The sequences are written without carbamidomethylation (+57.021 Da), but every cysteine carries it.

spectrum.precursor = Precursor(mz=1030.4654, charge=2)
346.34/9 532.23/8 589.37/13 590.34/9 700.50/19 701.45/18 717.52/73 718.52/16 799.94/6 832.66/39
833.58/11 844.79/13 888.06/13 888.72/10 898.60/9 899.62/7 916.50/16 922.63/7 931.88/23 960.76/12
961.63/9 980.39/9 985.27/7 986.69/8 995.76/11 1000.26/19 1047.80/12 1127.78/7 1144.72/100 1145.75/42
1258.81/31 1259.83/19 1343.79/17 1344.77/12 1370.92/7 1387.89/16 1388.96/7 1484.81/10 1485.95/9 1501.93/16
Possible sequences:
1. TPSSWNENPSKDQGWGGGR, 99%
Monoisotopic mass: 2058.9144 Da | Intensity explained: 88% | Protein: Trinucleotide repeat-containing gene 6B protein (TNRC6B, Q9UPQ9) | Position in protein: 718-736 | Measured neutral mass: 2058.916 Da
Fragment annotation: 346.34 -> y4, 532.23 -> y5, 589.37 -> y6, 717.52 -> y7, 832.66 -> y8, 960.76 -> y9, 1047.80 -> y10, 1144.72 -> y11, 1258.81 -> y12, 1387.89 -> y13, 1501.93 -> y14, 844.79 -> y15^2+, 888.06 -> y16^2+, 931.88 -> y17^2+, 980.39 -> y18^2+, 916.50 -> b8, 1343.79 -> b12, 700.50 -> y7-17, 1127.78 -> y11-17, 1370.92 -> y13-17, 1484.81 -> y14-17, 922.63 -> y17-18^2+, 898.60 -> b8-18, 995.76 -> b9-18, 718.52 -> y7 isotope, 833.58 -> y8 isotope, 961.63 -> y9 isotope, 1145.75 -> y11 isotope, 1259.83 -> y12 isotope, 1344.77 -> b12 isotope, 1388.96 -> y13 isotope, 1485.95 -> y14-17 isotope

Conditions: Species of origin: Homo sapiens. Sample details: strain: MDA-MB-231; material: cells; extract: avidin pulldown of biotinylated proteins. The digest was prepared with trypsin. Instrument for these spectra: LTQ Orbitrap Velos. Fragment tolerance: 0.5 m/z.